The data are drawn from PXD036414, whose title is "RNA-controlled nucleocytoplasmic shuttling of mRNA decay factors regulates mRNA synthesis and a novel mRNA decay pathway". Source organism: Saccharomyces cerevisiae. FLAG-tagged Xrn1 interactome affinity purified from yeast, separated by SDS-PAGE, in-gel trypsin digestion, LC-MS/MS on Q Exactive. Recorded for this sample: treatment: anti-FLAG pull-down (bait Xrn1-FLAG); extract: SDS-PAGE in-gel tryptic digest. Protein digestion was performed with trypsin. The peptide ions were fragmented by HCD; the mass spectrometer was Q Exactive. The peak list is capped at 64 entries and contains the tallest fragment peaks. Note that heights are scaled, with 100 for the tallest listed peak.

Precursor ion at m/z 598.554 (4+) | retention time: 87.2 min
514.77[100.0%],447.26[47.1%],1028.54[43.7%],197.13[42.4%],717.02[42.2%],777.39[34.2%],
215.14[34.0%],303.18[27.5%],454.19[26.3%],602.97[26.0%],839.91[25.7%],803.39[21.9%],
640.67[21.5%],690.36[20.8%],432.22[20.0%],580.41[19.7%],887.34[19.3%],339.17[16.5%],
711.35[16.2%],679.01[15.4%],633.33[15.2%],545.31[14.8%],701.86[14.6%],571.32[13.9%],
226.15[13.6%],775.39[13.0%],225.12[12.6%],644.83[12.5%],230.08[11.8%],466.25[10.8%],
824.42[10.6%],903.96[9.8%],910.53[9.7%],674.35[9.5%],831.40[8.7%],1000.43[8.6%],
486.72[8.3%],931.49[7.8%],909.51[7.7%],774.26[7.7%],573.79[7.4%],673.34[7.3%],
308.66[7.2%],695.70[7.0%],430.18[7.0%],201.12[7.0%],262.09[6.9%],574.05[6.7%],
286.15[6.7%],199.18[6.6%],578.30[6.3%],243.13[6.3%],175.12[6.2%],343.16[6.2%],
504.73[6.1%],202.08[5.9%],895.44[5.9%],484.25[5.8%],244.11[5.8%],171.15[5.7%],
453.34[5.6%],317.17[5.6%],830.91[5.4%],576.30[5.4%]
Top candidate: ELNDLKEFNM[+15.9949]IPKEELEQR
Estimated probability: 0.99
Mods: oxidation on M10; Formula: C103H167N27O36S; Calculated monoisotopic mass: 2390.1788 Da; Explained intensity: 64%; Bonds covered: 17 of 18; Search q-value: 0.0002; Source protein: RNA polymerase-associated protein CTR9 (CTR9, P89105); Protein positions: 862-880; Protein's organism: Saccharomyces cerevisiae; Neutral mass: 2390.187 Da; Order not shown by the fragments: E1-L2
Fragment annotation:
y1: 175.12
internal ND-CO: 202.08
a2: 215.14
b2-H2O: 225.12
internal PK: 226.15
internal ND: 230.08
b2: 243.13
internal NM[+15.9949]: 262.09
y2-NH3: 286.15
y2: 303.18
b3-H2O: 339.17
internal LND: 343.16
y3: 432.22
b4-H2O: 454.19
y7^2: 466.25
y8^2: 514.77
y4: 545.31
y9^2: 571.32
y14^3: 602.97
y15^3: 640.67
y10^2: 644.83
y5: 674.35
y16^3: 679.01
y11^2: 701.86
y17^3: 717.02
y12^2: 775.39
y6: 803.39
b7-H2O: 824.42
y13-H2O^2: 830.91
y13-NH3^2: 831.40
y13^2: 839.91
y14-NH3^2: 895.44
y14^2: 903.96
y7: 931.49
y8: 1028.54